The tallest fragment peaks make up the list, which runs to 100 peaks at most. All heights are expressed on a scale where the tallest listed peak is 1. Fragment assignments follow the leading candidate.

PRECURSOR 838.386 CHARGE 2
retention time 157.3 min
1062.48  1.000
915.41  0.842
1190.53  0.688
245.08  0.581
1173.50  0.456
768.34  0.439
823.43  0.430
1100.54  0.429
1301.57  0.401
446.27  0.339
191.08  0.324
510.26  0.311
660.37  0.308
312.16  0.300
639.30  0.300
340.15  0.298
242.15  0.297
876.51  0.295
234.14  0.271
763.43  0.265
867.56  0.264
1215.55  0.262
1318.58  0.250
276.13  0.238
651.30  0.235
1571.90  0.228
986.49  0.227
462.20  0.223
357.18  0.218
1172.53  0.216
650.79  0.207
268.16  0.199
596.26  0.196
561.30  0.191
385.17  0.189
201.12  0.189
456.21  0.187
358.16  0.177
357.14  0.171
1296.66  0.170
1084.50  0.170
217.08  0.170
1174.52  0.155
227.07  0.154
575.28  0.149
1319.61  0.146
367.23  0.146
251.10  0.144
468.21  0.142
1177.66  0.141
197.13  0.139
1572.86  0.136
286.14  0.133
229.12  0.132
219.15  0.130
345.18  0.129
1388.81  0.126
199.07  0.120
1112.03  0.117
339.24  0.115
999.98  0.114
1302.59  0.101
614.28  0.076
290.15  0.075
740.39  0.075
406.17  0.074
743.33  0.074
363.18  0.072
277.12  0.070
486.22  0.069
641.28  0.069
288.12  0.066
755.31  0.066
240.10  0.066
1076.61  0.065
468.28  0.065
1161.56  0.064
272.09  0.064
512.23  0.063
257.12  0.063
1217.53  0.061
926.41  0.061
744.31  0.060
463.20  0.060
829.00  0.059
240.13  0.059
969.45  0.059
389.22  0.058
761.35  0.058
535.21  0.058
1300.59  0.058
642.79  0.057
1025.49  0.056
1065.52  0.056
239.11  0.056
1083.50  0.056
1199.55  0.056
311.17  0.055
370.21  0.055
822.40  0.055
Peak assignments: 234.14 = y2 +SK, 363.18 = y3 +Q(+0.98), 510.26 = y4 +F, 639.30 = y5 +E, 768.34 = y6 +E, 915.41 = y7 +F, 1062.48 = y8 +F, 1190.53 = y9 +Q, 1318.58 = y10 +Q, 245.08 = b2 +ED, 358.16 = b3 +I, 486.22 = b4 +Q, 614.28 = b5 +Q, 761.35 = b6 +F, 345.18 = y3-H2O, 1172.53 = y9-H2O, 1173.50 = y9-NH3, 1300.59 = y10-H2O, 1301.57 = y10-NH3, 650.79 = y10-H2O 2+, 651.30 = y10-NH3 2+, 227.07 = b2-H2O, 340.15 = b3-H2O, 468.21 = b4-H2O, 596.26 = b5-H2O, 743.33 = b6-H2O, 744.31 = b6-NH3, 217.08 = a2, 201.12 = internal-DI-CO, 229.12 = internal-DI, 242.15 = internal-IQ, 257.12 = internal-QQ, 276.13 = internal-QF, 277.12 = internal-FE, 357.18 = internal-DIQ, 370.21 = internal-IQQ
Top hit: EDIQQFFEEFQ(+0.98)SK
Probability correct: 0.99
Modifications: deamidation on Q11; Formula: C76H106N16O27; Residues whose order the peaks leave open: E1-D2, S12-K13

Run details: This one is from Homo sapiens. Recorded for this sample: run type: fraction series; material: cell lysate tryptic digest; method: 2D SCX-RP UHPLC-MS/MS, long gradients; fraction: SCX 10 mM salt step. Enzyme: trypsin. Fragment ions were generated by HCD.